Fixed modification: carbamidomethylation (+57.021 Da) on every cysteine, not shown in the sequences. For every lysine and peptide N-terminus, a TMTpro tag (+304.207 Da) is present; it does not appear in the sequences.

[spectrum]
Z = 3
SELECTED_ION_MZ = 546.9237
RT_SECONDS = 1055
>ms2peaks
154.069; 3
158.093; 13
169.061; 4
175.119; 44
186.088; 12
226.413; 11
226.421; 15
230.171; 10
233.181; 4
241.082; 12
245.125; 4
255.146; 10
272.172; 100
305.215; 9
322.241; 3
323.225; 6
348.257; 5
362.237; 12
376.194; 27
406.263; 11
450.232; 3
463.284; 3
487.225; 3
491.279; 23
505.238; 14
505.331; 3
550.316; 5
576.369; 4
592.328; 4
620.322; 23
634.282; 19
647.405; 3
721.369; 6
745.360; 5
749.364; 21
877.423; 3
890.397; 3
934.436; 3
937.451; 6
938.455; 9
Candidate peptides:
* GEEEAGQEEGGSR, 99%
Modified residues: only the fixed ones
Monoisotopic mass: 1637.7454 Da
Precursor error: +2.4 ppm
Intensity explained: 51%
Assignments: 158.093 y1-NH3; 175.119 y1; 186.088 internal GQ; 245.125 y2-NH3; 305.215 tag ion; 362.237 b1; 376.194 y4; 463.284 a2; 487.225 y5-H2O; 491.279 b2; 505.238 y5; 592.328 a3; 620.322 b3; 634.282 y6; 721.369 a4; 749.364 b4; 877.423 b6; 890.397 y9

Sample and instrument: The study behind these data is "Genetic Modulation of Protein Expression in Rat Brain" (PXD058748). Sample origin: Rattus norvegicus. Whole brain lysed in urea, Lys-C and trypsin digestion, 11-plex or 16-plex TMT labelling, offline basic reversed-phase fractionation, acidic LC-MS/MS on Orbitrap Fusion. Conditions of this sample: material: whole brain. Digestion protease: trypsin. Setup: Orbitrap Fusion, HCD.